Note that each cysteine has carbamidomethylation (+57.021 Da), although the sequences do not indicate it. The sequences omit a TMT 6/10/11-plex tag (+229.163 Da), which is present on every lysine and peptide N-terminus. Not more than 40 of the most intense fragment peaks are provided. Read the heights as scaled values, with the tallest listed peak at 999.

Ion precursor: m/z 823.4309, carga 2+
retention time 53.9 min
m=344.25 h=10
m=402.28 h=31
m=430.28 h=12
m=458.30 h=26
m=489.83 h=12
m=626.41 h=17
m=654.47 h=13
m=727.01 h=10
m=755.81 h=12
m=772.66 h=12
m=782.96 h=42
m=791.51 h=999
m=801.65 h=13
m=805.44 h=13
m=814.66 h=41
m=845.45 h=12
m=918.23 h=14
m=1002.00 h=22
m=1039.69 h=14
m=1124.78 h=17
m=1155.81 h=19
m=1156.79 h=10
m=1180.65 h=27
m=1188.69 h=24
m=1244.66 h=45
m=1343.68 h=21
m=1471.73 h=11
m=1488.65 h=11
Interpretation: NNPVM[Oxidation]SLQDQVR
Chance of being right: 90%
Modified residues: oxidation on M5
Theoretical neutral mass: 1644.8456 Da
Precursor error: +1.0 ppm
Cleavages seen: 2 of 11
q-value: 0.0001
Species: Homo sapiens
Measured neutral mass: 1644.847 Da
Stretches of unproven order: N1-N2, P3-D9, Q10-R12
Labelled peaks: 402.28 -> y3, 458.30 -> b2, 814.66 -> precursor-H2O(2+), 1188.69 -> y10, 1244.66 -> b9

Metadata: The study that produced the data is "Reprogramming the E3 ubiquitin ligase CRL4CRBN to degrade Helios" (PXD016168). Sample from Homo sapiens. Recorded for this sample: run type: fraction series; strain: Jurkat; material: cells; health: T-cell acute lymphoblastic leukemia cell line; time: 4 hours; tmt channels: vehicle (DMSO) x3, ALV1 1 µM, ALV2 1 µM; fraction: 10. The digest was prepared with trypsin. Fragmentation by CID; spectra measured on Orbitrap Fusion Lumos. MS2 resolution: low (0.5 m/z tolerance).